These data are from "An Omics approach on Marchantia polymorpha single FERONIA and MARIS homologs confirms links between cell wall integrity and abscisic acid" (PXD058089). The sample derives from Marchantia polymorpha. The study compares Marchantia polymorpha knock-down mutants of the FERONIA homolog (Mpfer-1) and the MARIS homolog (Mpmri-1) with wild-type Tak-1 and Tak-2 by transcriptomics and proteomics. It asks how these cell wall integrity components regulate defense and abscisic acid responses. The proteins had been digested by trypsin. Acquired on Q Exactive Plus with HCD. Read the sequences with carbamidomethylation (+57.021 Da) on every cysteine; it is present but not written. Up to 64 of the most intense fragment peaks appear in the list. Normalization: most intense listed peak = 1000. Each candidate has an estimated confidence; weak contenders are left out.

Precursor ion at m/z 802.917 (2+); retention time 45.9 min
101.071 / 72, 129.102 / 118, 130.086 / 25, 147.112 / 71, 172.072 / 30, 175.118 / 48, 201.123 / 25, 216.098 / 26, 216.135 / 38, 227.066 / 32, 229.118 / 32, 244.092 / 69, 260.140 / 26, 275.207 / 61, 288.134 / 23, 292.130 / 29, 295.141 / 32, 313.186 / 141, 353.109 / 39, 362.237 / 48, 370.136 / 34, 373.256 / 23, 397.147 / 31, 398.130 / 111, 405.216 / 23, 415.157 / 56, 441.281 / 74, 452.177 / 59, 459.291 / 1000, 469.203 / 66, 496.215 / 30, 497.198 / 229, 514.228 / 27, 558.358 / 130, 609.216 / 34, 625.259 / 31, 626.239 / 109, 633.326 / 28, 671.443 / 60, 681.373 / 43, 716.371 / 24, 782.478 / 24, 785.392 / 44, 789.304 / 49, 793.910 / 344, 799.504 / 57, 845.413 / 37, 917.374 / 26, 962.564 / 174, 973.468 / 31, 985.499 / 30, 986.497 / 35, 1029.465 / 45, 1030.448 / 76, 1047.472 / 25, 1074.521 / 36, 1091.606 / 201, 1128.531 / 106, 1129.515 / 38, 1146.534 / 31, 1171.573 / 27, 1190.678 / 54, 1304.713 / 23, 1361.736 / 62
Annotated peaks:
101.071,a1
129.102,y1-H2O
130.086,y1-NH3
147.112,y1
172.072,int(GN)
216.098,a2
216.135,int(SK)
227.066,b2-NH3
244.092,b2
275.207,y2
292.130,int(YQ)
313.186,int(PSK)
362.237,y3
397.147,b4-H2O
398.130,b4-NH3
415.157,b4
441.281,y4-H2O
459.291,y4
496.215,b5-H2O
497.198,b5-NH3
514.228,b5
558.358,y5
625.259,b6-H2O
626.239,b6-NH3
671.443,y6
681.373,y12^2
782.478,y7-NH3
789.304,b7-NH3
793.910,p-H2O^2
799.504,y7
962.564,y8
1029.465,b9-H2O
1030.448,b9-NH3
1047.472,b9
1091.606,y9
1128.531,b10-H2O
1129.515,b10-NH3
1146.534,b10
1190.678,y10
1304.713,y11
1361.736,y12
Likeliest peptide: QDGNVEYQLVPSKK [0.99]
Modified residues: none
Share of listed intensity explained: 84%
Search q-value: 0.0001
Measured neutral mass: 1603.819 Da
Further peaks fit a co-eluting peptide: VEGNSAAHGEATPLTQENNEALR (3+, m/z 803.39): y1 175.118, b2 229.118, y6 716.371, y7 845.413, y8 973.468, y9 1074.521